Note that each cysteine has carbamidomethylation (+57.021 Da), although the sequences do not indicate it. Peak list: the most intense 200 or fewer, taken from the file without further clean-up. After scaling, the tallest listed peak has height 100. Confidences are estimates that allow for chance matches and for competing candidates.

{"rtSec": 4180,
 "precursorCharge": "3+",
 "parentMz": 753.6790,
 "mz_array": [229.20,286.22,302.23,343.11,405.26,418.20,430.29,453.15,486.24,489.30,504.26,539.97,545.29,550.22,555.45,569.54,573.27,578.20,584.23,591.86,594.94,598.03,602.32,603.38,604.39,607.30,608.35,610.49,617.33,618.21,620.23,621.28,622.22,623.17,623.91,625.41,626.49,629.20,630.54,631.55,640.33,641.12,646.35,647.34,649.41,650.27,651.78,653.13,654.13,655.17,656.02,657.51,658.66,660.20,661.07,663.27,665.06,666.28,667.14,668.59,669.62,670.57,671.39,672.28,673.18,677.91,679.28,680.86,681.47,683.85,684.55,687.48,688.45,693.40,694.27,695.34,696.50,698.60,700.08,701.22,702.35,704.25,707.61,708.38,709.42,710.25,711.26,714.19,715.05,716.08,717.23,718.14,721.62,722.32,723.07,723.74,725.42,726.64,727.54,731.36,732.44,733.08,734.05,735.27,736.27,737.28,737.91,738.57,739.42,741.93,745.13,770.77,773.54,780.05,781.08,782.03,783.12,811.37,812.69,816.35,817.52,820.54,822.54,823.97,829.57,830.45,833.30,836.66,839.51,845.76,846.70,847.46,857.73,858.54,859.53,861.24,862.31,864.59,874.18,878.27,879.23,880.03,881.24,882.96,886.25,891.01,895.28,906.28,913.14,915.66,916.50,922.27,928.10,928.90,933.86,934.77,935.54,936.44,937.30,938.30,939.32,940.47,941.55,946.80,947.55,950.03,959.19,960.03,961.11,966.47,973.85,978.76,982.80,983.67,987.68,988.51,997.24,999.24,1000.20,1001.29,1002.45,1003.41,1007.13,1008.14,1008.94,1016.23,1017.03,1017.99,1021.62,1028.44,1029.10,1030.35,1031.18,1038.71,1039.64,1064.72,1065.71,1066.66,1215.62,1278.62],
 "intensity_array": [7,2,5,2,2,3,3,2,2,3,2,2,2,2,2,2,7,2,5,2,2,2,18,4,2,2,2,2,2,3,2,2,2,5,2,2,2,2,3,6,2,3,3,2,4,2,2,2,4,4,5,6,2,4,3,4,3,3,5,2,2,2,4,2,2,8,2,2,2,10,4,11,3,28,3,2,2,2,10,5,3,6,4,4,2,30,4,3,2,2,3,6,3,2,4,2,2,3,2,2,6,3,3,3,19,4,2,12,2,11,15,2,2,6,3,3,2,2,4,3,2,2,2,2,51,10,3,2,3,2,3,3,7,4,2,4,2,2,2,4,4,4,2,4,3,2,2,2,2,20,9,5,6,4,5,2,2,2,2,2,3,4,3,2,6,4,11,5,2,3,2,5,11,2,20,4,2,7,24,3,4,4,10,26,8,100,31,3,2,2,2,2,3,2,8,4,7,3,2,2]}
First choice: MLCVGHLEGGKDTCVGDSGGPL [almost certain, 99%]
Modified residues: only the fixed ones
Precursor error: +1.0 ppm
Share of listed intensity explained: 31%
Cleavages seen: 8 of 21
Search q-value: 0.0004
From protein: Kallikrein-1 (KLK1, P06870)
Protein positions: 197-218
Organism: Homo sapiens
Measured neutral mass: 2258.015 Da
Residues the ladder does not order: M1-L2, C3-E8, G9-T13, C14-V15, G16-D17, P21-L22
Peak identities:
229.20	y2
286.22	y3
430.29	y5
602.32	y7
1008.14	y20²⁺
940.47	b8
700.08	b13²⁺
829.57	b15²⁺
915.66	b17²⁺
959.19	b18²⁺
987.68	b19²⁺
1016.23	b20²⁺
677.91	b20³⁺
1007.13	b20-H2O²⁺
710.25	y21³⁺ or b21³⁺

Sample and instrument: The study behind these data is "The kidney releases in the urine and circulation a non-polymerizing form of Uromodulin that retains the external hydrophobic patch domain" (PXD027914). The biological source of the sample is Homo sapiens. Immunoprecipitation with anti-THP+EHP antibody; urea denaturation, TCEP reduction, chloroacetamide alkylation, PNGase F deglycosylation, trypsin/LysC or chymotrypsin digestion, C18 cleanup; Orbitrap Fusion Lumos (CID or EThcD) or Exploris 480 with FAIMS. Sample conditions: method: Orbitrap Fusion Lumos, chymotrypsin digest, CID. The peptides come from proteins digested with chymotrypsin. Which fragmentation method? CID. MS2 resolution: low (0.5 m/z tolerance).